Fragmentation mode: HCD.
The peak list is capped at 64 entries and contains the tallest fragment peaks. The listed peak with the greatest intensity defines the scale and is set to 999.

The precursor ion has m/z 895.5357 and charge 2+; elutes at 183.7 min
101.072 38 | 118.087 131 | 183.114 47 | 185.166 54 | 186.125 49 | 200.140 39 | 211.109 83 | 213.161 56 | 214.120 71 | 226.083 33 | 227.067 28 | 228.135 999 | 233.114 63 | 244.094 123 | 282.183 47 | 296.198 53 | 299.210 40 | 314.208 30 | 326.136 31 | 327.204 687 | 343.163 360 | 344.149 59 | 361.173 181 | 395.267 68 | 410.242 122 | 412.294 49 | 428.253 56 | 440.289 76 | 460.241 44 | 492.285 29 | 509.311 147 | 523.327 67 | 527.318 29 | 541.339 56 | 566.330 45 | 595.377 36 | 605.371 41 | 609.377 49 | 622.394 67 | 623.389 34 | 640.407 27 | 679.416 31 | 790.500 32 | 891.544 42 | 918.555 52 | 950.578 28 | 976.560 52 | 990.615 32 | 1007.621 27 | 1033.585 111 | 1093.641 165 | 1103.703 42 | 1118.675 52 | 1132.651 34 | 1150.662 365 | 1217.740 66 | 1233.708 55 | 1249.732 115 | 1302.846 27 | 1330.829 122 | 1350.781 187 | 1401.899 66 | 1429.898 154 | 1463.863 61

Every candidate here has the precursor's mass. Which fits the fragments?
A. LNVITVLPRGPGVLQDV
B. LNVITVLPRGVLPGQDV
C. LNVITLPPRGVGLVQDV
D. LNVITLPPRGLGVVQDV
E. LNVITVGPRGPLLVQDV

Candidate E, LNVITVGPRGPLLVQDV.

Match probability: 0.99
Matched peaks:
- 101.072: Q immonium
- 118.087: y1
- 185.166: VI-28 internal
- 186.125: NV-28 internal
- 200.140: a2
- 211.109: b2-17
- 213.161: VI internal
- 214.120: NV internal
- 228.135: b2
- 233.114: y2
- 244.094: QD internal
- 296.198: VIT-18 internal
- 299.210: a3
- 314.208: VIT internal
- 327.204: b3
- 343.163: y3-18
- 344.149: y3-17
- 361.173: y3
- 412.294: a4
- 428.253: NVIT internal
- 440.289: b4
- 460.241: y4
- 523.327: b5-18
- 541.339: b5
- 609.377: b12^2
- 622.394: b6-18
- 640.407: b6
- 679.416: b7-18
- 950.578: b9
- 1093.641: y10
- 1132.651: y11-18
- 1150.662: y11
- 1217.740: b12
- 1249.732: y12
- 1330.829: b13
- 1350.781: y13
- 1401.899: a14
- 1429.898: b14
- 1463.863: y14